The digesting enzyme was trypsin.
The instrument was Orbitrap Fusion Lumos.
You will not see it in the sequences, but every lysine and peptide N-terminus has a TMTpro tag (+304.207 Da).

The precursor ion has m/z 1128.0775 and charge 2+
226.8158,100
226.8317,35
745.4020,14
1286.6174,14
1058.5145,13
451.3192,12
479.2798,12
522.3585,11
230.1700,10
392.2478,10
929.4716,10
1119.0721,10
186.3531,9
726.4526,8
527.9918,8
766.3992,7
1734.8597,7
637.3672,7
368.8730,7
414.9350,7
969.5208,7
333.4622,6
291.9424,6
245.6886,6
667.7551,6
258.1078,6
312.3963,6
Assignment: SSWTYELDENGFAK, probability 0.99
Elemental formula: C90[13C]14H153N19[15N]4O32
Monoisotopic mass: 2254.1403 Da
Precursor error: +0.1 ppm
Share of listed intensity explained: 34%
Bond coverage: 9 of 13
Neutral mass: 2254.140 Da
Stretches of unproven order: W3-T4, L7-D8, E9-N10, G11-F12
Fragment matches: 392.2478 = b1+; 451.3192 = y1+; 479.2798 = b2+; 522.3585 = y2+; 637.3672 = a3+; 726.4526 = y4+; 766.3992 = b4+; 929.4716 = b5+; 969.5208 = y6+; 1058.5145 = b6+; 1119.0721 = parent-H2O++; 1286.6174 = b8+